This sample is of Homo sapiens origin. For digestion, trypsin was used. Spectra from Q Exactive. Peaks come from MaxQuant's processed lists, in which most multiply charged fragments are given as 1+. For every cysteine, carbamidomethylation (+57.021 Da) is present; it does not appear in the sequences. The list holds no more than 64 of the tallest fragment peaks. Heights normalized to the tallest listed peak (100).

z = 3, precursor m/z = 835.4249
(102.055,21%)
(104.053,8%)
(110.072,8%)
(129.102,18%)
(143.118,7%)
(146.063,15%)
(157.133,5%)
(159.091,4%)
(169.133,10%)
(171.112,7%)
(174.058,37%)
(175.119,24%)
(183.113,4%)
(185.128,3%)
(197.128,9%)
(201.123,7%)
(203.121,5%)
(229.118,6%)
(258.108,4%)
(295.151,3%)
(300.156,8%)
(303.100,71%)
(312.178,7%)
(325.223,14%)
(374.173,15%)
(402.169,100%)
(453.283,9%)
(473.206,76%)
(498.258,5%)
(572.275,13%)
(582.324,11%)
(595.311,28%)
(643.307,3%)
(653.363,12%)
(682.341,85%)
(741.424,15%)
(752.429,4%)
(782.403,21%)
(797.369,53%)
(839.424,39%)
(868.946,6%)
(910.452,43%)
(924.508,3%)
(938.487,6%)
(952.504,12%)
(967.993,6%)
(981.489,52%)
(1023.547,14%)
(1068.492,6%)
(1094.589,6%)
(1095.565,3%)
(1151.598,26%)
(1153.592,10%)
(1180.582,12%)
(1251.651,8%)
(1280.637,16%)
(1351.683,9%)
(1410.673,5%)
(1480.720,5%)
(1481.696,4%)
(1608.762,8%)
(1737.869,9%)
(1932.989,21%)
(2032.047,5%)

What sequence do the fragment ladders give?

Converting the precursor at m/z 835.4249 (3+) to neutral mass gives 2503.253 Da.

y-ion series, C-terminus onward, starting at 19.018 (water plus a proton):
y1 175.119: +156.101 = R
y2 312.178: +137.059 = H
y3 498.258: +186.080 = W
y4 595.311: +97.053 = P
y5 682.341: +87.030 = S
y6 797.369: +115.028 = D
y7 910.452: +113.083 = L/I
y8 981.489: +71.037 = A
y10 1151.598: +170.109 = a gap consistent with A + V, or G + L/I
y11 1280.637: +129.039 = E
y12 1351.683: +71.046 = A
y13 1480.720: +129.037 = E
y14 1608.762: +128.042 = Q
y 1932.989: +324.227 = an open gap
y 2032.047: +99.058 = V
Remainder from the last y ion to MH+: 472.21 = an open gap

b ions: N-terminus first, starting mass one proton (1.007):
b1 174.058: +173.051 = M with the terminal +42.01
b2 303.100: +129.042 = E
b3 402.169: +99.069 = V
b4 473.206: +71.037 = A
b5 572.275: +99.069 = V
b 1153.592: +581.317 = an open gap

From these steps alone: (ac)-MEVAV<gap 324.227>QEAE<gap 170.109>ALDSPWHR. L is written for L/I.

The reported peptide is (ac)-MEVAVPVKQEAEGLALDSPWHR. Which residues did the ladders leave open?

Gap 324.227 -> PVK (324.216)
Gap 170.109 -> GL (170.106)
Its calculated mass is 2503.253 Da, and the precursor gives 2503.253.

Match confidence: 0.99
Fragment matches: 402.169 b3, 682.341 y5, 473.206 b4, 303.100 b2, 797.369 y6, 981.489 y8, 910.452 y7, 174.058 b1, 595.311 y4, 1151.598 y10, 175.119 y1, 102.055 imm(E), 1932.989 y17, 1280.637 y11, 146.063 a1, 374.173 a3, 325.223 int. PVK, 572.275 b5, 653.363 int. PVKQEA, 582.324 int. PVKQE, 1153.592 b10, 169.133 int. VP-CO, 1351.683 y12, 453.283 int. PVKQ, 197.128 int. VP, 104.053 imm(M), 300.156 int. EVA, 1608.762 y14, 110.072 imm(H), 312.178 y2, 143.118 int. VA-CO, 171.112 int. VA, 201.123 int. EV-CO, 868.946 y15(2+), 229.118 int. EV, 498.258 y3, 2032.047 y18, 1480.720 y13, 157.133 int. LA-CO, 159.091 imm(W), 258.108 int. QE, 295.151 y2-NH3, 185.128 int. LA